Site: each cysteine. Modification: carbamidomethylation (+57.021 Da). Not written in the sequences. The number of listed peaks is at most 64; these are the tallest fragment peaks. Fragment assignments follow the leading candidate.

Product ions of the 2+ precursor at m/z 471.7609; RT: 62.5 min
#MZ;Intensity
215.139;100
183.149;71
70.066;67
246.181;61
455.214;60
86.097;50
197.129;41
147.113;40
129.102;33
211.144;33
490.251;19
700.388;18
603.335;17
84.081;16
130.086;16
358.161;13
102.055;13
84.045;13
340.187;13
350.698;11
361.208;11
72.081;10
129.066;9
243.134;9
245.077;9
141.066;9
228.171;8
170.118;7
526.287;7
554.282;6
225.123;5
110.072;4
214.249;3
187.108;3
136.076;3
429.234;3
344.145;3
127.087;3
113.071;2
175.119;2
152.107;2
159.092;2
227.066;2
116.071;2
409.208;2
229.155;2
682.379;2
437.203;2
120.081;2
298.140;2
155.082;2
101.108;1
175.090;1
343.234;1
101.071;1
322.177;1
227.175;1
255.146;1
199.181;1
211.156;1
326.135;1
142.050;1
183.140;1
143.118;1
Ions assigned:
ion	m/z
immonium P	70.066
immonium V	72.081
immonium E-H2O	84.045
immonium K-NH3	84.081
immonium L/I	86.097
immonium K	101.108
a(1)	102.055
y(1)-H2O	129.102
y(1)-NH3	130.086
y(1)	147.113
internal LP-CO	183.149
internal LP	211.144
a(2)	215.139
b(2)-H2O	225.123
internal ED-H2O	227.066
y(2)-H2O	228.171
y(2)-NH3	229.155
b(2)	243.134
internal ED	245.077
y(2)	246.181
b(3)-H2O	322.177
internal EDV-H2O	326.135
b(3)	340.187
internal EDV	344.145
y(6)^2	350.698
internal IED	358.161
y(3)	361.208
internal PIED	455.214
y(4)	490.251
internal PIEDV	554.282
y(5)	603.335
y(6)-H2O	682.379
y(6)	700.388
Peptide: ELPIEDVK - almost certain
Mods: none | Calculated monoisotopic mass: 941.5070 Da | Precursor error: +0.3 ppm | Explained intensity: 86% | Backbone bonds with an ion: 6 of 7

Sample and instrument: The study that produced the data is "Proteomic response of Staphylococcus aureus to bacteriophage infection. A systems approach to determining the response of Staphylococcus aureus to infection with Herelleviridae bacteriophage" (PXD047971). Origin (species): Staphylococcus aureus. Conditions of this sample: strain: SA191REV (sequence type 239); material: cells; medium: LB. The peptides result from digestion with trypsin. Instrument used: Q Exactive HF.